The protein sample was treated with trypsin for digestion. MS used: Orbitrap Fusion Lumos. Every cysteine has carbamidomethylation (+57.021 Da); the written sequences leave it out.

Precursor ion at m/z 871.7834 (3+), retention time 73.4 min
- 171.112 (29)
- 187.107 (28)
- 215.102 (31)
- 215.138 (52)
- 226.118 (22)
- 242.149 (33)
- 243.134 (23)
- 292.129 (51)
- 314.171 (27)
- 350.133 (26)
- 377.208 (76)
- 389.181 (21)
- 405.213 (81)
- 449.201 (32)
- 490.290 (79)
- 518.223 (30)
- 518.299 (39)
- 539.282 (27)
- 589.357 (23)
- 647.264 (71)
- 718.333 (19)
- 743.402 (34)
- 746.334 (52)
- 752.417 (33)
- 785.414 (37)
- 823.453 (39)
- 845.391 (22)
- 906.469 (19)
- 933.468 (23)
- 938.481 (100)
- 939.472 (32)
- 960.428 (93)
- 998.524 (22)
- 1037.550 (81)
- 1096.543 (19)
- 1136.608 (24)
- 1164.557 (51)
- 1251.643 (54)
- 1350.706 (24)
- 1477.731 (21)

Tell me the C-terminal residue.
Lysine, symbol K.

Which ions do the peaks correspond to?
938.48 → y8
1037.55 → y9
405.21 → b4
490.29 → y4
377.21 → y3
647.26 → internal PGAYEE
1251.64 → y11
215.14 → internal LT
1164.56 → b11
292.13 → internal GAY
823.45 → y7
518.30 → b5
743.40 → b8
242.15 → b3
752.42 → y6
449.20 → internal VN[+0.9840]AY
215.10 → internal VD
518.22 → internal PGAYE
171.11 → b2
187.11 → internal VD-CO
314.17 → internal VVD
350.13 → internal N[+0.9840]AY
1350.71 → y12
1136.61 → y10
589.36 → y5
226.12 → internal PGA
389.18 → internal PGAY
1477.73 → b14
1096.54 → y20-NH3(2+)
906.47 → b9

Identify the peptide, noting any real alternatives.
IGAYLPGAYEEVVDVVN[+0.9840]AYVLTEK
How sure: 99%
Alternatives: n/a

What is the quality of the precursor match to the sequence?
With a calculated m/z of 871.7827, the error comes to +0.8 ppm.

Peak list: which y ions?
y3, y4, y5, y6, y7, y8, y9, y10, y11 and y12.

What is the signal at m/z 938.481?
m/z 938.481 is due to y8, that is, the last 8 residues (NAYVLTEK), charge 1+.